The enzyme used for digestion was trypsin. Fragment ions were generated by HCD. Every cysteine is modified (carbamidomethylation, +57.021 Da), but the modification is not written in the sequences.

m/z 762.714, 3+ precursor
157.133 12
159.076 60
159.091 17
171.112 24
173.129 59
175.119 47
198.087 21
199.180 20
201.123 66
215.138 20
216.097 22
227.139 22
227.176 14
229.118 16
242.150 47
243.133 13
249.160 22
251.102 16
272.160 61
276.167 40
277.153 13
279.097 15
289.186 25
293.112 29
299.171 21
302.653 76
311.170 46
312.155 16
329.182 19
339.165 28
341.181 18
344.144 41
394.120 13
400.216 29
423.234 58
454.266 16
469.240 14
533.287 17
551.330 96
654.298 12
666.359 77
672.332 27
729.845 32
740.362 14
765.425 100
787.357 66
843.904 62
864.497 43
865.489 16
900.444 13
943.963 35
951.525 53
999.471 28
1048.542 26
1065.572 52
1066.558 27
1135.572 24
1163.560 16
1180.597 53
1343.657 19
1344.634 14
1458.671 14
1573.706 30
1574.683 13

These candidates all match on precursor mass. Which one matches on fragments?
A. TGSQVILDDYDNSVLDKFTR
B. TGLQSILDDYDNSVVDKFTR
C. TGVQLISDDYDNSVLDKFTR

TGLQSILDDYDNSVVDKFTR, listed as B. Ion types: b and y; matched: 6 for A, 23 for B and 6 for C.

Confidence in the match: near certain
Assigned peaks: 159.076 = b2 | 171.112 = int(GL) | 173.129 = int(SI-CO) | 175.119 = y1 | 198.087 = int(QS-H2O) | 199.180 = int(IL-CO) | 201.123 = int(SI) | 216.097 = int(QS) | 227.176 = int(IL) | 229.118 = int(LD) | 242.150 = int(LQ) | 251.102 = int(DY-CO) | 272.160 = b3 | 276.167 = y2 | 279.097 = int(DY) | 299.171 = int(GLQ) | 311.170 = int(LQS-H2O) | 329.182 = int(LQS) | 344.144 = int(LDD) | 400.216 = b4 | 423.234 = y3 | 469.240 = b5-H2O | 533.287 = y9++ | 551.330 = y4 | 666.359 = y5 | 672.332 = y11++ | 729.845 = y12++ | 765.425 = y6 | 787.357 = y13++ | 843.904 = y14++ | 864.497 = y7 | 900.444 = y15++ | 943.963 = y16++ | 951.525 = y8 | 999.471 = y17-NH3++ | 1048.542 = y9-NH3 | 1065.572 = y9 | 1163.560 = y10-NH3 | 1180.597 = y10 | 1343.657 = y11 | 1458.671 = y12 | 1573.706 = y13